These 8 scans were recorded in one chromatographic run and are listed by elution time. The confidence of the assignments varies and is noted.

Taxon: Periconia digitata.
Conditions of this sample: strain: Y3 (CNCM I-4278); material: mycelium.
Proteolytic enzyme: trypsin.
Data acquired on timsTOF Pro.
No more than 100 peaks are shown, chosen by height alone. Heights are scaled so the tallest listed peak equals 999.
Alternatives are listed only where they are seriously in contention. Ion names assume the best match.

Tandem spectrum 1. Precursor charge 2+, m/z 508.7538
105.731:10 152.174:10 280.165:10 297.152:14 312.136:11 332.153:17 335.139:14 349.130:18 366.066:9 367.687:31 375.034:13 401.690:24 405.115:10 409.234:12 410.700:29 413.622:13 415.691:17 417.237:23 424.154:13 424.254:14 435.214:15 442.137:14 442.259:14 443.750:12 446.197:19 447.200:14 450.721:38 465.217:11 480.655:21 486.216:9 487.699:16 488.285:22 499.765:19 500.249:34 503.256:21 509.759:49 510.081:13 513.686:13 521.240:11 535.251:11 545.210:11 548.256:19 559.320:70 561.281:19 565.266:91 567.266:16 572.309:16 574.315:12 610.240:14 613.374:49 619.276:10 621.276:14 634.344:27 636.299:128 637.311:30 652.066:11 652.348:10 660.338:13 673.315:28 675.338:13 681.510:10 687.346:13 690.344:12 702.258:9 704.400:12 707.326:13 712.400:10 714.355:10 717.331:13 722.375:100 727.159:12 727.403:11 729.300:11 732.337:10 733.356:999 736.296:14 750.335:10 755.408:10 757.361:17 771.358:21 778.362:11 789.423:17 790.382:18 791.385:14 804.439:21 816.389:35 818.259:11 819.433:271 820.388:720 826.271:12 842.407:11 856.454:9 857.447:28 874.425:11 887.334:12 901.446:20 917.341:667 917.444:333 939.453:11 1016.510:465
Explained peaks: y4+ at 565.266; y5+ at 636.299; y6+ at 733.356; y7+ at 820.388; y7++ at 410.700; y8+ at 917.444; b8+ at 842.407; y4-NH3+ at 548.256; y5-NH3+ at 619.276; y7-H2O++ at 401.690; y8-NH3++ at 450.721; precursor-H2O++ at 499.765; precursor-NH3++ at 500.249; precursor+ at 1016.510; internal PAQ at 297.152
Peptide: VPSPAQFDR
Confidence: firm, 99%
Monoisotopic mass: 1015.5087 Da | Share of listed intensity explained: 55% | Taxon: Periconia digitata | Cleavage: one end was not made by the enzyme | Residues the ladder does not order: Q6-D8

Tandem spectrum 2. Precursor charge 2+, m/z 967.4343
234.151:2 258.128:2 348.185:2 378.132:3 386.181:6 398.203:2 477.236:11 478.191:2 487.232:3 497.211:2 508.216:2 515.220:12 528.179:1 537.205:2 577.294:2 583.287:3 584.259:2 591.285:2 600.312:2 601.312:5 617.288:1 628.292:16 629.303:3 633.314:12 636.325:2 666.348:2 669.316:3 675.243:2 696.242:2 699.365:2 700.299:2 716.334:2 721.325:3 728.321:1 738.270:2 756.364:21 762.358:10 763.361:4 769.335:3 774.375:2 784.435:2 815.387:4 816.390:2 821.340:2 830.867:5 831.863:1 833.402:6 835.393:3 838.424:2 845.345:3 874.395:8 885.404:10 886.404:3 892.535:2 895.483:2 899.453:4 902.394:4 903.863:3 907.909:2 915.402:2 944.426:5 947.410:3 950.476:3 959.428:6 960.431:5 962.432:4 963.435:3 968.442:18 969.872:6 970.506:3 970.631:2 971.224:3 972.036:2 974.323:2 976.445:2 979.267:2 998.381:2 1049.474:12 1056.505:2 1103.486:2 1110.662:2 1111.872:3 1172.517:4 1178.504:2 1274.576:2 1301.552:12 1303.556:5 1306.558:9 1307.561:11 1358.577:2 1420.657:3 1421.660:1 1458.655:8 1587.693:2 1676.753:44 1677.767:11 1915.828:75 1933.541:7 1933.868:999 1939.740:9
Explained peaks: y3+ at 348.185; y4+ at 477.236; y6+ at 633.314; y7+ at 762.358; y8+ at 833.402; y9+ at 962.432; y10+ at 1049.474; y11+ at 1178.504; y12+ at 1306.558; y15+ at 1676.753; y16++ at 874.395; b3+ at 386.181; b4+ at 515.220; b6+ at 756.364; b7+ at 885.404; b10+ at 1172.517; b11+ at 1301.552; b12+ at 1358.577; y8-H2O+ at 815.387; y9-H2O+ at 944.426; b4-H2O+ at 497.211; precursor+ at 1933.868; y7+ iso1 at 763.361; y8-H2O+ iso1 at 816.390; b7+ iso1 at 886.404; y9+ iso1 at 963.435; y12+ iso1 at 1307.561; y15+ iso1 at 1677.767
Peptide: WAQELQESEAEGVENSK
Confidence: good, 90%
Monoisotopic mass: 1932.8701 Da | Share of listed intensity explained: 81% | Taxon: Periconia digitata | Cleavage: one end was not made by the enzyme | Residues the ladder does not order: N15-K17

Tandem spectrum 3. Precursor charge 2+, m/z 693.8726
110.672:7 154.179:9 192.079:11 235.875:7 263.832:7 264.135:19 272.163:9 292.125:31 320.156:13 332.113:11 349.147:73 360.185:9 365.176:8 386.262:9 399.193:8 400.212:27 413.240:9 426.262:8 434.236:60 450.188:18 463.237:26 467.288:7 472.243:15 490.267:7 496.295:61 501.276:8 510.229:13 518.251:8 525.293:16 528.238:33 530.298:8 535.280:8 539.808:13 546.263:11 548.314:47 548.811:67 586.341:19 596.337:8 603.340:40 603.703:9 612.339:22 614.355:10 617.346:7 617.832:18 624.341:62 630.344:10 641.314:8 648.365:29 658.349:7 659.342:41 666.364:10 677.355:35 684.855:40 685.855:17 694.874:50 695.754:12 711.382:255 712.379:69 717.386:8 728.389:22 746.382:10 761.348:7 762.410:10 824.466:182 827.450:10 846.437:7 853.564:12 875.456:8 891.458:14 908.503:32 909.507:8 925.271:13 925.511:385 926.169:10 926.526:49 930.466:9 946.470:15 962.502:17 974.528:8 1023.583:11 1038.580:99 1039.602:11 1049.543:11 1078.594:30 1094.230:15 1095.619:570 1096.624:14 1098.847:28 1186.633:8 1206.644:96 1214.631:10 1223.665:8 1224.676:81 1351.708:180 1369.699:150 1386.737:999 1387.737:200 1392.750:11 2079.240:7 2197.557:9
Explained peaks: y4+ at 496.295; y6+ at 711.382; y7+ at 824.466; y8+ at 925.511; y10+ at 1095.619; y10++ at 548.314; y11+ at 1223.665; y11++ at 612.339; b2+ at 292.125; b3+ at 349.147; b8+ at 891.458; y10-NH3+ at 1078.594; y11-NH3+ at 1206.644; y11-H2O++ at 603.340; b6-H2O+ at 658.349; b6-NH3+ at 659.342; a2+ at 264.135; precursor+ at 1386.737; internal QGLT at 400.212; y6+ iso1 at 712.379; y10+ iso1 at 1096.624; precursor+ iso1 at 1387.737
Peptide: YQGLTLSQALHR
Confidence: firm, 99%
Monoisotopic mass: 1385.7415 Da | Share of listed intensity explained: 66% | Taxon: Periconia digitata | Cleavage: one end was not made by the enzyme | Residues the ladder does not order: S7-Q8, A9-R12

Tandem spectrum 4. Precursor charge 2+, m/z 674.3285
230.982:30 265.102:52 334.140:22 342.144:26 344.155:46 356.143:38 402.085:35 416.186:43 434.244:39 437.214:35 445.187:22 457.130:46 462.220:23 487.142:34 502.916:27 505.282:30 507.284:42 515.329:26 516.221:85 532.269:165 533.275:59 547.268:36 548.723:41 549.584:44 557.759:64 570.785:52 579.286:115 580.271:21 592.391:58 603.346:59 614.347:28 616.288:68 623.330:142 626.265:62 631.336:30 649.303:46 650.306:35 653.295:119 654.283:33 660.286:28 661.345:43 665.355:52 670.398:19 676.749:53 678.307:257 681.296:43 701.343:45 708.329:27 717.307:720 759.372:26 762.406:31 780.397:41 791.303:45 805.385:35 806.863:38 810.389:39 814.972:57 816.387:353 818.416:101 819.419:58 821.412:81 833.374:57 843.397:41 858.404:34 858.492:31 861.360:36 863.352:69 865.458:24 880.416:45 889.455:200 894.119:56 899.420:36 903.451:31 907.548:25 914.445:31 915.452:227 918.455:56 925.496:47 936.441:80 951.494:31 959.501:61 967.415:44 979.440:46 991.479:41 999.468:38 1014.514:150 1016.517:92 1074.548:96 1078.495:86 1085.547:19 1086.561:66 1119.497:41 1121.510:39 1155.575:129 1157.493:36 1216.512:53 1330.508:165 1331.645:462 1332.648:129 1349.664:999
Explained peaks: y6+ at 660.286; y7+ at 717.307; y8+ at 816.387; y9+ at 915.452; y10+ at 1014.514; y11+ at 1085.547; b3+ at 334.140; b5+ at 532.269; b6+ at 631.336; a6+ at 603.346; b5+ iso1 at 533.275
Peptide: FDAVVVGSDGEPR
Confidence: firm, 99%
Monoisotopic mass: 1346.6466 Da | Share of listed intensity explained: 23% | Taxon: Periconia digitata | Cleavage: one end was not made by the enzyme | Residues the ladder does not order: F1-D2, S8-R13

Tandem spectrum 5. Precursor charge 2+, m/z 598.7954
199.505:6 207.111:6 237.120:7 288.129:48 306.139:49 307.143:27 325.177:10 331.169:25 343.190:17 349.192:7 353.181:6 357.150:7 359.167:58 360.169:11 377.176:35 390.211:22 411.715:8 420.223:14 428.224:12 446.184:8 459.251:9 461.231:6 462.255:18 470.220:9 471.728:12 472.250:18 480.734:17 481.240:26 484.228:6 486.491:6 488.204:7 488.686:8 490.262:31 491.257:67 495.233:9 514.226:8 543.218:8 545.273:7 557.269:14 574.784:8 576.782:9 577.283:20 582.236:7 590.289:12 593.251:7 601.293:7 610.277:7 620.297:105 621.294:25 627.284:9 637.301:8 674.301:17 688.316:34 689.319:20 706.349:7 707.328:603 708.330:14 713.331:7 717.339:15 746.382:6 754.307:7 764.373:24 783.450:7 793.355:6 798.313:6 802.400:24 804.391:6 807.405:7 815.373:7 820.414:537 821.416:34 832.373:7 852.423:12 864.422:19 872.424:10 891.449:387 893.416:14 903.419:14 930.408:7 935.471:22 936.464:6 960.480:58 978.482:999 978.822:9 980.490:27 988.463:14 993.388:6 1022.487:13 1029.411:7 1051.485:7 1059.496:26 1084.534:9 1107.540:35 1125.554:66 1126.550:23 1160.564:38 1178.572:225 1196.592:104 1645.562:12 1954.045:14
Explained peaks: y3+ at 390.211; y4+ at 491.257; y5+ at 620.297; y6+ at 707.328; y7+ at 820.414; y8+ at 891.449; y9+ at 978.482; y10+ at 1125.554; b3+ at 306.139; b4+ at 377.176; b5+ at 490.262; y7-H2O+ at 802.400; y9-H2O+ at 960.480; y9-H2O++ at 480.734; y10-H2O+ at 1107.540; b3-H2O+ at 288.129; b4-H2O+ at 359.167; b5-H2O+ at 472.250; b7-H2O+ at 688.316; precursor-NH3++ at 590.289; precursor+ at 1196.592; b4-H2O+ iso1 at 360.169; b7-H2O+ iso1 at 689.319; y6+ iso1 at 708.330; y7+ iso1 at 821.416; y10+ iso1 at 1126.550
Peptide: AFSALSETGWK
Confidence: firm, 99%
Monoisotopic mass: 1195.5873 Da | Share of listed intensity explained: 76% | Taxon: Periconia digitata | Residues the ladder does not order: G9-K11

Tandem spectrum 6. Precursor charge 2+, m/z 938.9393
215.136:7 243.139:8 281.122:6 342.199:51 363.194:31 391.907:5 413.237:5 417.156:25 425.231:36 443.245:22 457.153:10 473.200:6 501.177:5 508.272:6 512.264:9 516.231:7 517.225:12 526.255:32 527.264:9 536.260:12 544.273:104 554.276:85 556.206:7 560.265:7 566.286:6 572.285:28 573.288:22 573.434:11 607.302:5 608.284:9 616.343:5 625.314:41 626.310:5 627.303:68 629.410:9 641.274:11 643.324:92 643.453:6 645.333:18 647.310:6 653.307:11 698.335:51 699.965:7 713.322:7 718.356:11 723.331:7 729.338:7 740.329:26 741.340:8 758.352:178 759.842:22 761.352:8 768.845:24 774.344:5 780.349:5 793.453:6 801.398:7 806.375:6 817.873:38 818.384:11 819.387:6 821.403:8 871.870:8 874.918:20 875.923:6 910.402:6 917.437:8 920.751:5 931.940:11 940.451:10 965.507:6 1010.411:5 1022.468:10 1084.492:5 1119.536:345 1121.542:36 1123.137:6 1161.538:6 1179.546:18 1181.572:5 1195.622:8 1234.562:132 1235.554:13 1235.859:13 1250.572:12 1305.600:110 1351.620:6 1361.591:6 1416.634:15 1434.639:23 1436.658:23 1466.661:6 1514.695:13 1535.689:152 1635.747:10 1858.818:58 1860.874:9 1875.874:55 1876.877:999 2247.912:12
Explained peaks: y3+ at 363.194; y4+ at 526.255; y5+ at 627.303; y6+ at 698.335; y10+ at 1022.468; y11+ at 1119.536; y11++ at 560.265; y12+ at 1234.562; y13+ at 1305.600; y13++ at 653.307; y14+ at 1434.639; y15+ at 1535.689; y16++ at 817.873; b3+ at 342.199; b4+ at 443.245; b5+ at 572.285; b6+ at 643.324; b7+ at 758.352; b12+ at 1179.546; b13+ at 1250.572; b14+ at 1351.620; b15+ at 1514.695; y14-H2O+ at 1416.634; y15-NH3++ at 759.842; b4-H2O+ at 425.231; b5-H2O+ at 554.276; b6-H2O+ at 625.314; b7-H2O+ at 740.329; b12-H2O+ at 1161.538; a2+ at 215.136; precursor+ at 1876.877; internal TEAD at 417.156
Peptide: ELVTEADPN(-nh3)GGIATYSTR
Confidence: fair, 70%

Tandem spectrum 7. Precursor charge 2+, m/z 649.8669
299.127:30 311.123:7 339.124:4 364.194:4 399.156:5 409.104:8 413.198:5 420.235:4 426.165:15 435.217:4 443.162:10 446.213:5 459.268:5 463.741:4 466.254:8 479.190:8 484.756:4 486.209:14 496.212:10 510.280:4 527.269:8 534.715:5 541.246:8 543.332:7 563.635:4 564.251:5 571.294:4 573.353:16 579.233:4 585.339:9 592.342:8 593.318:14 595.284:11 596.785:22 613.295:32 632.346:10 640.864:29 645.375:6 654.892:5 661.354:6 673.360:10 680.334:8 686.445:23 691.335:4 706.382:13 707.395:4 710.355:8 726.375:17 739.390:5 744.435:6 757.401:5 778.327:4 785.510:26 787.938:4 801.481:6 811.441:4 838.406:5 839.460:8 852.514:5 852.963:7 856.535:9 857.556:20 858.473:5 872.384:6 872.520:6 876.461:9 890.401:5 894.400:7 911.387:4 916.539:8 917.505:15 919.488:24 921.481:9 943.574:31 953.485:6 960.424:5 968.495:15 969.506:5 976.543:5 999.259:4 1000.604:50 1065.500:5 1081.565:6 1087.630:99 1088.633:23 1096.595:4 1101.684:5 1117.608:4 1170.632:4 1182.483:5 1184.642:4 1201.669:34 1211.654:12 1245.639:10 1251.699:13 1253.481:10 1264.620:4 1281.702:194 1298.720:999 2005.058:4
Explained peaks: y5+ at 573.353; y6+ at 686.445; y7+ at 785.510; y8+ at 856.535; y9+ at 943.574; y10+ at 1000.604; y11+ at 1087.630; y12+ at 1201.669; b7+ at 613.295; b8+ at 726.375; b9+ at 839.460; b10+ at 968.495; b11+ at 1081.565; y12-NH3+ at 1184.642; y12-H2O++ at 592.342; b4-NH3+ at 339.124; b5-NH3+ at 426.165; b6-H2O+ at 496.212; b7-H2O+ at 595.284; precursor-H2O++ at 640.864; precursor+ at 1298.720; b10+ iso1 at 969.506; y11+ iso1 at 1088.633
Peptide: PNSGSAVLIELAK
Confidence: firm, 99%
Monoisotopic mass: 1297.7242 Da | Share of listed intensity explained: 66% | Taxon: Periconia digitata | Cleavage: one end was not made by the enzyme | Residues the ladder does not order: A12-K13

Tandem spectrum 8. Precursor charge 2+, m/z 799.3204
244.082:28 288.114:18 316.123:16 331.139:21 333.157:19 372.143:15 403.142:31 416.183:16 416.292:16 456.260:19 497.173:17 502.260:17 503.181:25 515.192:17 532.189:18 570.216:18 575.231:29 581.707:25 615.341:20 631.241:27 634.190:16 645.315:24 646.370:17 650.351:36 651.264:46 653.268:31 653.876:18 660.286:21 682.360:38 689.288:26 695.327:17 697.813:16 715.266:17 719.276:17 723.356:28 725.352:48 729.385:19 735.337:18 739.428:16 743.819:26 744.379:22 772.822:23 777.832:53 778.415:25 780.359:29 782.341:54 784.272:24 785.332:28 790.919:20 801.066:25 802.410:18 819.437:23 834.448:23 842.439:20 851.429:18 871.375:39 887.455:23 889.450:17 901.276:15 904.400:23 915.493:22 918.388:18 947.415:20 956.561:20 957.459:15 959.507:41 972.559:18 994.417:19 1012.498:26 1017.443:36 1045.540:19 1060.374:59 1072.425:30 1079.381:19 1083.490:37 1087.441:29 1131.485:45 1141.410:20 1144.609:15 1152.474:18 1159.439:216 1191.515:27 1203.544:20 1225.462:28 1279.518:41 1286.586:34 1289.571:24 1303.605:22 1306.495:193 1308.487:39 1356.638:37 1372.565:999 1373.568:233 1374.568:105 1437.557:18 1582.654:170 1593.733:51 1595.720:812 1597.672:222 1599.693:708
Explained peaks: y8+ at 723.356; b4+ at 515.192; b6+ at 715.266; b10+ at 1060.374; b11+ at 1159.439; b12+ at 1306.495; b13+ at 1437.557; y10-H2O+ at 994.417; b4-H2O+ at 497.173; b11-H2O+ at 1141.410
Peptide: EC(cam)PQAEC(cam)GAGVFMAA
Confidence: fair, 75%